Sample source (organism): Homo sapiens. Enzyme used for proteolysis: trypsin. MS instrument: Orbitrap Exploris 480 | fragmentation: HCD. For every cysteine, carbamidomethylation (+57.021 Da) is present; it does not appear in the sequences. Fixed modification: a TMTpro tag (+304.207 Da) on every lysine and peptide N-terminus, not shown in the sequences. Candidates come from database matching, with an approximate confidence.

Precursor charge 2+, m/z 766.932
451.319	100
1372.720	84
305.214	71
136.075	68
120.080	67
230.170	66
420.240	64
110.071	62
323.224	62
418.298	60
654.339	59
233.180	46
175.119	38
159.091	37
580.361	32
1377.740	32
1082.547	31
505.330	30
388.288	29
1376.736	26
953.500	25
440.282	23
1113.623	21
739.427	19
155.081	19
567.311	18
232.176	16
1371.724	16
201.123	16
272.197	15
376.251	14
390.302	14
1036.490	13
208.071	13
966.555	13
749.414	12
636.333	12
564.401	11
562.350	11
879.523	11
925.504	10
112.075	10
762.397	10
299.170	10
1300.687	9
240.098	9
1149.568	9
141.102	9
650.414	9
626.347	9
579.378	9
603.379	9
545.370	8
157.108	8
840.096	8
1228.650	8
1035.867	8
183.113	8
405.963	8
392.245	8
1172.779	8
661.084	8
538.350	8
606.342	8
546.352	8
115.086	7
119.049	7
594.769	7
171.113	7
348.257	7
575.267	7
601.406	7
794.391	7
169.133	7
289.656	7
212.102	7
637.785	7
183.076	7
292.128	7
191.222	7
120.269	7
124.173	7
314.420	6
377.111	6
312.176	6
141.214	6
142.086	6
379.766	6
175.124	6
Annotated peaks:
451.319  y1
580.361  y2
879.523  y4
966.555  y5
1113.623  y6
420.240  b1
567.311  b2
654.339  b3
953.500  b5
1082.547  b6
562.350  y2-H2O
636.333  b3-H2O
749.414  b4-H2O
392.245  a1
626.347  a3
925.504  a5
120.080  imm(F)
159.091  imm(W)
305.214  intact tag
Peptide call: DFSLWEK
Estimated confidence: 0.95
Modifications: only the fixed ones; Theoretical neutral mass: 1531.8532 Da; Source protein: Apolipoprotein B-100 (APOB, P04114); Location: 3149-3155; Neutral mass: 1531.849 Da; Order taken from the database: L4-W5